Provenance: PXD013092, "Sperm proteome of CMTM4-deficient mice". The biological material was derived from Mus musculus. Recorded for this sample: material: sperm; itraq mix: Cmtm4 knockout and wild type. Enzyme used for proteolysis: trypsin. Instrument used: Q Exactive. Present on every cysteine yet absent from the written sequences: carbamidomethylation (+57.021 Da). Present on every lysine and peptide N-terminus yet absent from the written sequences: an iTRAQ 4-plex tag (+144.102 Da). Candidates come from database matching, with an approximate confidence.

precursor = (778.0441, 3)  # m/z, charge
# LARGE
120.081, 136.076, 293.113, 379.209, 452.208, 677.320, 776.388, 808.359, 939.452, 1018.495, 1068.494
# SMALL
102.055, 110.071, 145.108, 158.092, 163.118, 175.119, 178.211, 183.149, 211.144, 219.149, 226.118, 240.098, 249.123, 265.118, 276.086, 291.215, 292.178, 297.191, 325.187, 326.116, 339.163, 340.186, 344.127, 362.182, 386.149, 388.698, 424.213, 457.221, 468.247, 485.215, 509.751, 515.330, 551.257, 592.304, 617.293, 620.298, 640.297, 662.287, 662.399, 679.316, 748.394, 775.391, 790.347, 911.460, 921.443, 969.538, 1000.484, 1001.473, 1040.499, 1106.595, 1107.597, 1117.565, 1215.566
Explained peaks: y1+ (175.119), y3+ (379.209), y5+ (551.257), y6+ (679.316), y7+ (808.359), y8+ (921.443), y9+ (1018.495), y9++ (509.751), y10+ (1117.565), b1+ (292.178), b2+ (452.208), b4+ (620.298), b5+ (677.320), b6+ (776.388), b7+ (939.452), b8+ (1068.494), b9+ (1215.566), y1-NH3+ (158.092), y3-NH3+ (362.182), y6-NH3+ (662.287), y7-H2O+ (790.347), y9-H2O+ (1000.484), y9-NH3+ (1001.473), a2+ (424.213), a4+ (592.304), a6+ (748.394), a7+ (911.460), a8+ (1040.499), int(PL-CO) (183.149), int(PL) (211.144), int(PAG) (226.118), int(YE-CO) (265.118), int(YE) (293.113), int(PAGV) (325.187), int(PLE) (340.186), int(CPAG) (386.149), int(PLEQ) (468.247), int(PAGVYE) (617.293), int(PLEQGD) (640.297), imm. E (102.055), imm. F (120.081), imm. Y (136.076), cleaved tag (145.108)
Possible peptides: {"FCPAGVYEFVPLEQGDGFR": "near certain"}
Modifications: only the fixed ones
Monoisotopic mass: 2331.1116 Da
Error: -0.5 ppm
Matched intensity: 91%
Protein match: Electron transfer flavoprotein-ubiquinone oxidoreductase, mitochondrial (Etfdh, Q921G7)
Location: 559-577
Organism: Mus musculus
Measured neutral mass: 2331.110 Da